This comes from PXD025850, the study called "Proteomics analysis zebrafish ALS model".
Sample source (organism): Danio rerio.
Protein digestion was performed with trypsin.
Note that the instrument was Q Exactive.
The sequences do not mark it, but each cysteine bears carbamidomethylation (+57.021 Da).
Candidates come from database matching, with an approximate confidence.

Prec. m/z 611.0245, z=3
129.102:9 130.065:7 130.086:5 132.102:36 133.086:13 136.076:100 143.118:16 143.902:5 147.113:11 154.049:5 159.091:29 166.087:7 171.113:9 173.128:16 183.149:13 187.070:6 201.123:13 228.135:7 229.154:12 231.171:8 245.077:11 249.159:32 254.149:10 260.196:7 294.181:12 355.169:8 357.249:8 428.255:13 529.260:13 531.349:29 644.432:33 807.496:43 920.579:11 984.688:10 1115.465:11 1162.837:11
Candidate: VAEQTPLTALYIASLIK
How sure: 0.99
Modified residues: none | Molecular formula: C85H143N19O25 | Monoisotopic mass: 1830.0503 Da | Matched intensity: 54% | Backbone bonds with an ion: 8 of 16 | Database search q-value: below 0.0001 | Stretches of unproven order: V1-A2, E3-T5, P6-A9, A13-L15
Matched peaks: 129.102 [y1-18] | 130.086 [y1-17] | 136.076 [Y immonium] | 143.118 [a2] | 147.113 [y1] | 171.113 [b2] | 173.128 [int SL-28] | 201.123 [int SL] | 260.196 [y2] | 529.260 [b5] | 531.349 [y5] | 644.432 [y6] | 807.496 [y7] | 920.579 [y8]